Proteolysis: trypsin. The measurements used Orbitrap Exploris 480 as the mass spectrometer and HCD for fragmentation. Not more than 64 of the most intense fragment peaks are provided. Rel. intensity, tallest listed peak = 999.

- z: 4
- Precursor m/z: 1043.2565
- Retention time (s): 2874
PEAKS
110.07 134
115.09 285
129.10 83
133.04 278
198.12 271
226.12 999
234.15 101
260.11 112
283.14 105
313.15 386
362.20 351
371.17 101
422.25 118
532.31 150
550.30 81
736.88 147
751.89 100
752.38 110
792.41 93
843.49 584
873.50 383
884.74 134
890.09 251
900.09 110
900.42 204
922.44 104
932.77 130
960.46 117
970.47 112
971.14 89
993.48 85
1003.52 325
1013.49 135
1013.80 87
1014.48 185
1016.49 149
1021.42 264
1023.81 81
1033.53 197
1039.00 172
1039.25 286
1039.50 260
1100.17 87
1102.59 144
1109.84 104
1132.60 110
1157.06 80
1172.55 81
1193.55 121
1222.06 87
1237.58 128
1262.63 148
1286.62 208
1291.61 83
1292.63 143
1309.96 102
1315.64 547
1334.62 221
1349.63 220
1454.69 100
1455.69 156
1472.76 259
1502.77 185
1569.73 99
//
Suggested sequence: PQGPQQRPPLLQQC(cam)C(cam)NELHQEEPLC(cam)VC(cam)PTLK(lac)GASK
Estimated confidence: very weak, 35%
Alternatives: none close
Observed mass: 4168.997 Da
Matched peaks: 234.15 -> y2, 362.20 -> y4, 873.50 -> y8, 1033.53 -> y9, 1132.60 -> y10, 1292.63 -> y11, 1502.77 -> y13, 751.89 -> y13^2, 1013.49 -> y17^2, 1315.64 -> y33^3, 226.12 -> b2, 283.14 -> b3, 792.41 -> b7, 550.30 -> b10^2, 1016.49 -> b17^2, 1334.62 -> b22^2, 890.09 -> b22^3, 922.44 -> b23^3, 129.10 -> y1-H2O, 198.12 -> a2, 1039.00 -> parent-NH3^4, 260.11 -> internal C(cam)V, 371.17 -> internal PLC(cam), 110.07 -> Imm-H, 133.04 -> Imm-C(cam), 752.38 -> y13^2 M+1, 1039.25 -> parent-NH3^4 M+1, 1039.50 -> parent-NH3^4 M+2